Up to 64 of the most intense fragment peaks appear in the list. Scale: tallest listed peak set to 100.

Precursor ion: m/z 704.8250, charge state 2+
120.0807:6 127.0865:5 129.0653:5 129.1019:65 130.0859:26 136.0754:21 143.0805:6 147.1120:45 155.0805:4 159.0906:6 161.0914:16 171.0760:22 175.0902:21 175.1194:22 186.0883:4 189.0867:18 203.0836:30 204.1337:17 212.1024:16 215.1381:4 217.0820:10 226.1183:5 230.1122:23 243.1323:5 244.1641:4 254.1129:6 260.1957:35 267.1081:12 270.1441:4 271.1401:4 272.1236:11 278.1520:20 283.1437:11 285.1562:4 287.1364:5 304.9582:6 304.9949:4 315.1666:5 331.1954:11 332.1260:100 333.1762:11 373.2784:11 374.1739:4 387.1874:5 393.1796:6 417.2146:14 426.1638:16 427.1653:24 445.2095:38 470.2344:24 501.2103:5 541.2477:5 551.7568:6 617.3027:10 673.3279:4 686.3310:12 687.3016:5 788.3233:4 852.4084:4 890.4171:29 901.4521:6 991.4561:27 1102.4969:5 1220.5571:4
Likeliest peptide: STTQTWSFHEGK (99%)
Mods: none
Calculated monoisotopic mass: 1407.6419 Da
Precursor mass error: -4.6 ppm
Matched intensity: 39%
Bonds covered: 8 of 11
Organism: Mus musculus
Identified fragments:
120.0807 → F immonium
129.1019 → y1-H2O
130.0859 → y1-NH3
147.1120 → y1
159.0906 → W immonium
161.0914 → a2
171.0760 → b2-H2O
189.0867 → b2
204.1337 → y2
272.1236 → b3-H2O
315.1666 → y3-H2O
333.1762 → y3
470.2344 → y4
501.2103 → internal-SFHE
617.3027 → y5
687.3016 → b6-H2O
890.4171 → y7
991.4561 → y8
1102.4969 → y9-NH3
1220.5571 → y10

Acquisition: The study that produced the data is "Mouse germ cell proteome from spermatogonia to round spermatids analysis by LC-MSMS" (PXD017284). Organism(s): Mus musculus. Sample details: material: male germ cells; fraction: fraction 2. Proteolysis was carried out with trypsin. Data were collected with HCD fragmentation on Q Exactive HF.